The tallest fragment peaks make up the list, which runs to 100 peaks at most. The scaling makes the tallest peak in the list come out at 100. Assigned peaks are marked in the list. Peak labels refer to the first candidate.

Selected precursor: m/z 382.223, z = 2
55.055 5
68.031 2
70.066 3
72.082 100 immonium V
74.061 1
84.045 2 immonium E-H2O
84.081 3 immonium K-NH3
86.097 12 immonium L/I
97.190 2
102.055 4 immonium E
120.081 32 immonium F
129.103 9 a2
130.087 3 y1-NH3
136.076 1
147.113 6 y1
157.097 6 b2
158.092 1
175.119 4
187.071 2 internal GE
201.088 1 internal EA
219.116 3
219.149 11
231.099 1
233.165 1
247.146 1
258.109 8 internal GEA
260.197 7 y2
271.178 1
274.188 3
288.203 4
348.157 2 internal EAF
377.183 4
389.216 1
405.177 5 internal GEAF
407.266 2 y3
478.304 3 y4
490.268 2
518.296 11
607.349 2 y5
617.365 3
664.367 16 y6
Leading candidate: VGEAFIK
ID confidence: 99%
Mods: none; Backbone bonds with an ion: 6 of 6; Protein: Glycerol-3-phosphate dehydrogenase [NAD(+)] (Gpdh, O96558); Location: 274-280; Measured neutral mass: 762.431 Da; Stretches of unproven order: none

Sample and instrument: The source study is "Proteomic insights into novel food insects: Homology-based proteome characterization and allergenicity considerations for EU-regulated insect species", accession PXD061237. Proteins were proteolysed with trypsin. Data were collected on Q Exactive HF.